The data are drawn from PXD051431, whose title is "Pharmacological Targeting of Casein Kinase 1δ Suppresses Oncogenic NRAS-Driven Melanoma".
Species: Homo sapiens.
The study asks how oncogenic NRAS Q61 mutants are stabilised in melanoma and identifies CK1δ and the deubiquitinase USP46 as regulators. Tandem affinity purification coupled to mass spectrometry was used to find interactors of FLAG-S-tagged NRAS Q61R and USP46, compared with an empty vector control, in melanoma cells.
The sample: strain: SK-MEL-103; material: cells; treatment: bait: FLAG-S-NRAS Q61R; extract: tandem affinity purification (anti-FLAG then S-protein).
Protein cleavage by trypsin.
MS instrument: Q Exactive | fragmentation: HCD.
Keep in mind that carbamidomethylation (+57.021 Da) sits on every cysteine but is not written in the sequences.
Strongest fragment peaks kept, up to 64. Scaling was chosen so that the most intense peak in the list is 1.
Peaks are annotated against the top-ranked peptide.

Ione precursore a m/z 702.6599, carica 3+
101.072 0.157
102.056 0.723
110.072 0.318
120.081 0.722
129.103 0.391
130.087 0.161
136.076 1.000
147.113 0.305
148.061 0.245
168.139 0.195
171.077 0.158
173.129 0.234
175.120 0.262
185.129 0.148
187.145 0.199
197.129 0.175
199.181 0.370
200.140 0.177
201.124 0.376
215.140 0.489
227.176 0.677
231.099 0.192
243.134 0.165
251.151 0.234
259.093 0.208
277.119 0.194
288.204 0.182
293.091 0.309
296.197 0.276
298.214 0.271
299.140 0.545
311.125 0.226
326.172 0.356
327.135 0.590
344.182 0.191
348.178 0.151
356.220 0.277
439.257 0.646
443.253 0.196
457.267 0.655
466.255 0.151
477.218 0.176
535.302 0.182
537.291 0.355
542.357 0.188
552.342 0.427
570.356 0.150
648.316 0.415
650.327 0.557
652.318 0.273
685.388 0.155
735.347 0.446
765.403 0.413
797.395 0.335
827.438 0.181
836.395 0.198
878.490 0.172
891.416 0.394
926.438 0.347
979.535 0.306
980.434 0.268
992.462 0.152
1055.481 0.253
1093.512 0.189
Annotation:
  102.056 imm. E
  110.072 imm. H
  120.081 imm. F
  129.103 y1-18
  130.087 y1-17
  147.113 y1
  251.151 b2
  535.302 b5
  648.316 y6
  650.327 b6
  735.347 y7
  797.395 b7
  836.395 y8
  926.438 b8
  1055.481 b9
Potential peptides: {"HLGNIDFEEAGSTSGGCNLK": "99%"}
Formula: C87H136N26O33S
Bonds covered: 10 of 19
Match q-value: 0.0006
Organism: Homo sapiens
Cleavage: one end was not made by the enzyme